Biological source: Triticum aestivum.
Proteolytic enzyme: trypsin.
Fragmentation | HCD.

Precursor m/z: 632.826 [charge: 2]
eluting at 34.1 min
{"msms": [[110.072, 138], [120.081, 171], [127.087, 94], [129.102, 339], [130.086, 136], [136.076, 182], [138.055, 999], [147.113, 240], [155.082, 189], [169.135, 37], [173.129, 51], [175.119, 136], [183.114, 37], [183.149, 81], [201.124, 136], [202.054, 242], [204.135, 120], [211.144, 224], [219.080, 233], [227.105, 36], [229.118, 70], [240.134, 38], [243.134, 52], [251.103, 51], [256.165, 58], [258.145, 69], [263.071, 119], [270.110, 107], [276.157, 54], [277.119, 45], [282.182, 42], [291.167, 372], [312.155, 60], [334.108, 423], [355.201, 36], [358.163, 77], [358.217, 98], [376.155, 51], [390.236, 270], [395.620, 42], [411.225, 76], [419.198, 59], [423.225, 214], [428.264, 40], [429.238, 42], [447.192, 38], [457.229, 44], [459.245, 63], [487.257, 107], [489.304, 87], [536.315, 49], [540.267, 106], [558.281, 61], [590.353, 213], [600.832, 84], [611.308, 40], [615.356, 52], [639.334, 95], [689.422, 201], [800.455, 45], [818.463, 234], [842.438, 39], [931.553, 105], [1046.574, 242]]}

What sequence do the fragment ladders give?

The precursor has m/z 632.826 and charge 2+, which gives a neutral mass of 1263.637 Da.

y series, C-terminal residue first, counted from water plus a proton (19.018):
y1 147.113: +128.095 = K
y2 204.135: +57.022 = G
y3 291.167: +87.032 = S
y4 390.236: +99.069 = V
y5 489.304: +99.068 = V
y6 590.353: +101.049 = T
y7 689.422: +99.069 = V
y8 818.463: +129.041 = E
y9 931.553: +113.090 = L/I
y10 1046.574: +115.021 = D
From the last y ion up to MH+: 218.07 = possibly A + M(+15.99), or M + S (order not shown)

b series from the N-terminal end, starting value H+ (1.007):
b2 219.080: +218.073 = possibly A + M(+15.99), or M + S (order not shown)
b3 334.108: +115.028 = D
b4 447.192: +113.084 = L/I

The steps fix [218.073 Da]DLEVTVVSGK, where a mass stands for residues that they leave open. I and L are not distinguished.

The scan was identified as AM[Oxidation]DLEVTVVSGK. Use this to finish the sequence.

Gap 218.073 -> AM[Oxidation] (218.073)
Calculated mass 1263.638 Da; observed 1263.637 Da.

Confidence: 99%
Peaks accounted for:
y1: 147.113
y2: 204.135
y3: 291.167
y4: 390.236
y5: 489.304
y6: 590.353
y7: 689.422
y8: 818.463
y9: 931.553
y10: 1046.574
b2: 219.080
b3: 334.108
b4: 447.192
y1-H2O: 129.102
y1-NH3: 130.086
y8-H2O: 800.455
b2-CH4SO: 155.082
b3-CH4SO: 270.110
b6-CH4SO: 611.308
a4: 419.198
p-CH4SO^2: 600.832
internal DLE: 358.163
internal M[Oxidation]DL: 376.155
internal EVTV: 429.238
internal DLEV: 457.229